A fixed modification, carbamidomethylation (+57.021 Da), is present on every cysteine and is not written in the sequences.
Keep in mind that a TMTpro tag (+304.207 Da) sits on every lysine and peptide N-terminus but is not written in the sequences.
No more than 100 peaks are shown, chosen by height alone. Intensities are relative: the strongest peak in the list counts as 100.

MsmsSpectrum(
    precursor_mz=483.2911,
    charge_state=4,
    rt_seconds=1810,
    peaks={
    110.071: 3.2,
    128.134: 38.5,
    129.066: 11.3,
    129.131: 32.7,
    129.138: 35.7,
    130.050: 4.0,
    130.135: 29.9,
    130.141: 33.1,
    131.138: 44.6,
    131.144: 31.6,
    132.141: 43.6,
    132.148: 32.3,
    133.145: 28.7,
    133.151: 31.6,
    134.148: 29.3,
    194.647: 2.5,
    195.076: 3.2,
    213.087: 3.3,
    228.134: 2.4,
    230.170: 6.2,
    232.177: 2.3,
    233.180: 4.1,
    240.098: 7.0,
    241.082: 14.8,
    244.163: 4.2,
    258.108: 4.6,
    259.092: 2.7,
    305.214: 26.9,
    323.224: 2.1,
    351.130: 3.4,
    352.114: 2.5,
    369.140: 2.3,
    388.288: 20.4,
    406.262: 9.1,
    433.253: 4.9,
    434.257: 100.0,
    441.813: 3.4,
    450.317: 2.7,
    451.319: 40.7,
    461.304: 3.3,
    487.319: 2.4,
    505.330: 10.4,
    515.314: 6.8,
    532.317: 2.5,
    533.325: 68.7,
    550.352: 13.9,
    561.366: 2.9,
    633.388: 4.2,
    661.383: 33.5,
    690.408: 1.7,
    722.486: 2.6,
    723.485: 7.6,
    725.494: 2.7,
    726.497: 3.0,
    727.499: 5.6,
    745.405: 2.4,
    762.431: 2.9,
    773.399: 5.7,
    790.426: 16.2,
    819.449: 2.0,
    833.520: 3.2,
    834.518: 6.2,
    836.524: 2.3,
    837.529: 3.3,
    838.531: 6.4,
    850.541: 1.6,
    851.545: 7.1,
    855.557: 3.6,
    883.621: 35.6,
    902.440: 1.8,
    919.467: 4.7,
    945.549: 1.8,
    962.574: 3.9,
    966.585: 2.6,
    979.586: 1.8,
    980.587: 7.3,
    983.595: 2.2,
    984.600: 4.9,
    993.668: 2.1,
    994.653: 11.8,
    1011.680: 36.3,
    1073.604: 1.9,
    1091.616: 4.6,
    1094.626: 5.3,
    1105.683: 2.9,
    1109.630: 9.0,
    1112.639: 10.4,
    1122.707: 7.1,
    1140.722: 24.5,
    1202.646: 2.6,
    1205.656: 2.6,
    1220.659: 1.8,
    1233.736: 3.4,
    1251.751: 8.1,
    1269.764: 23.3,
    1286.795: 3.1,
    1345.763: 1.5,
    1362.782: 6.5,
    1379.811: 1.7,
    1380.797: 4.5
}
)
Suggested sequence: EVQEEQKK
Match confidence: 0.99
Theoretical neutral mass: 1929.1353 Da; Precursor mass error: +0.0 ppm; Share of listed intensity explained: 79%; Bonds covered: 7 of 7; Species: Rattus norvegicus; Observed mass: 1929.135 Da; Order not shown by the fragments: none
Explained peaks: 451.319 y1, 883.621 y2, 1011.680 y3, 1140.722 y4, 1269.764 y5, 434.257 b1, 533.325 b2, 661.383 b3, 790.426 b4, 919.467 b5, 993.668 y3-H2O, 994.653 y3-NH3, 1122.707 y4-H2O, 1251.751 y5-H2O, 1379.811 y6-H2O, 1380.797 y6-NH3, 690.408 y6-H2O^2, 515.314 b2-H2O, 773.399 b4-NH3, 902.440 b5-NH3, 406.262 a1, 505.330 a2, 633.388 a3, 762.431 a4, 228.134 int(VQ), 240.098 int(QE-H2O), 241.082 int(EE-H2O), 258.108 int(QE), 259.092 int(EE), 561.366 int(QK), 819.449 int(EEQK), 305.214 tag ion, 128.134 tag reporter, 129.131 tag reporter, 129.138 tag reporter, 130.135 tag reporter, 130.141 tag reporter, 131.138 tag reporter, 131.144 tag reporter, 132.141 tag reporter, 132.148 tag reporter, 133.145 tag reporter, 133.151 tag reporter, 134.148 tag reporter

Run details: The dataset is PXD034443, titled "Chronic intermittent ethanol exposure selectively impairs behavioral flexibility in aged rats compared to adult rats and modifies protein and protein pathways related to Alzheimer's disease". This one is from Rattus norvegicus. Sample details: material: hippocampus; time: aged (70 weeks old at start); tmt mix: ethanol gavage and water gavage rats; fraction: 21. The protease used was trypsin. The mass spectrometer used for acquisition was Q Exactive HF.